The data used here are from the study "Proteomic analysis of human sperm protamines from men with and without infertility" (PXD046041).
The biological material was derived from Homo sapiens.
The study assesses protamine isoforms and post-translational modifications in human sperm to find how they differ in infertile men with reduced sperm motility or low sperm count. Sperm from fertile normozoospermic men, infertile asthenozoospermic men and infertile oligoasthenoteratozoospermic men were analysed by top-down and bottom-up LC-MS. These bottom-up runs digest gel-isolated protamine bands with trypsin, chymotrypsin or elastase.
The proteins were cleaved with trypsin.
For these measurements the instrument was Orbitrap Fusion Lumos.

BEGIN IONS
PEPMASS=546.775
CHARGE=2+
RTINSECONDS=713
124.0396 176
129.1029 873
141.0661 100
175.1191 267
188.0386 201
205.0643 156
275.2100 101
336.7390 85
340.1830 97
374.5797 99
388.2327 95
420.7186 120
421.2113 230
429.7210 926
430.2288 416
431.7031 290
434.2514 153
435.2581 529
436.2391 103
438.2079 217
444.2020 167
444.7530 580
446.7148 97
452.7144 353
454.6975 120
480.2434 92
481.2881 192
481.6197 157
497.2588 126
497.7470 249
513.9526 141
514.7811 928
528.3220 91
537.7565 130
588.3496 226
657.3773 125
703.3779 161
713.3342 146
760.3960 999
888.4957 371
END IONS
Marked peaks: b2-CH4SO (141.0661), y1 (175.1191), b2 (205.0643), y3 (388.2327), y8-NH3++ (436.2391), y8++ (444.7530), precursor-CH4SO++ (514.7811), y5 (588.3496), y6 (703.3779), y7 (760.3960), y8 (888.4957)
Best match: GM[Oxidation]KGDTVNVR - 0.99
Calculated mass: 1091.5393 Da; Matched intensity: 37%; Backbone bonds with an ion: 6 of 9; Source protein: Outer dense fiber protein 2 (ODF2, Q5BJF6); Species: Homo sapiens; Measured neutral mass: 1091.535 Da; Residues whose order the peaks leave open: G1-M2, T6-V7, N8-V9